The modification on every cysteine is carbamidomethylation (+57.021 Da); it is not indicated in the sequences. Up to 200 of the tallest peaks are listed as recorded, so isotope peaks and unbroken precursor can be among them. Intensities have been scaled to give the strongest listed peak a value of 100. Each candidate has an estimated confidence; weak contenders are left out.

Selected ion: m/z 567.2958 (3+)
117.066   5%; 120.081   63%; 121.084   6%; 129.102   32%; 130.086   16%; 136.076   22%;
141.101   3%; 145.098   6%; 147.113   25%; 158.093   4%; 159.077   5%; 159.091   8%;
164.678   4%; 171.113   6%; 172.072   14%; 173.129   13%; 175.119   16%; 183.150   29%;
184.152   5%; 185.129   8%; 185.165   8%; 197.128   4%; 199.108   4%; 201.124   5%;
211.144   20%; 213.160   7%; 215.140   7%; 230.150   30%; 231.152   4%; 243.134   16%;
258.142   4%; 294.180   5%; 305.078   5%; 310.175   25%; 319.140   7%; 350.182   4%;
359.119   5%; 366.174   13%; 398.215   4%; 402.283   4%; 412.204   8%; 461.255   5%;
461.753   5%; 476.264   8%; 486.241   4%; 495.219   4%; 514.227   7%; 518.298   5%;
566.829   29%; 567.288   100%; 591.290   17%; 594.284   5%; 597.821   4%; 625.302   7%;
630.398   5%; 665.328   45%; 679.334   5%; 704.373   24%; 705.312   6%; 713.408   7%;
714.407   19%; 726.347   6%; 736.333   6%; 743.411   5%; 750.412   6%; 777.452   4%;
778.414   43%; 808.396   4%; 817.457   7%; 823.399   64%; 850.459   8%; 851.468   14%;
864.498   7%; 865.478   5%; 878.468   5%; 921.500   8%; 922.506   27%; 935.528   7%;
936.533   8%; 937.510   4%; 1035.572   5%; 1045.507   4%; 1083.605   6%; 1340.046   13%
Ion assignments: 147.113 [y1+ +K], 310.175 [y2+ +Y], 625.302 [y4+ +WE], 726.347 [y5+ +T], 823.399 [y6+ +P], 412.204 [y6++], 1035.572 [y8+ +LV], 366.174 [b3+ +EVH], 594.284 [b5+ +LD], 665.328 [b6+ +A], 778.414 [b7+ +L], 129.102 [y1-H2O+], 130.086 [y1-NH3+], 461.255 [b4-H2O+], 201.124 [a2+], 750.412 [a7+], 514.227 [int. PTWE], 136.076 [Y immonium], 159.091 [W immonium]
Ranking:
  EVHLDALVPTWEYK: 99%
Modified residues: none
Chemical formula: C80H118N18O23
Precursor mass error: +2.3 ppm
Bond coverage: 9 of 13
Measured neutral mass: 1698.866 Da

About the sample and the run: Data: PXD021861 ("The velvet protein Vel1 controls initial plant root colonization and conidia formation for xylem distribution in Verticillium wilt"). Sampled organism(s): Verticillium dahliae JR2. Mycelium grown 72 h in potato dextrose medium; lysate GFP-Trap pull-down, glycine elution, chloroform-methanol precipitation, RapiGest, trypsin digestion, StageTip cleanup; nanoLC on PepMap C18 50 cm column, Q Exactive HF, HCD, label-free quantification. Sample conditions: strain: JR2; material: mycelium; medium: potato dextrose medium; time: 72 h growth; extract: GFP-Trap affinity pull-down. Enzyme: trypsin. Mass spectrometer: Q Exactive HF. These are deconvoluted peaks, so an ion of higher charge, the precursor included, can appear at its 1+ m/z.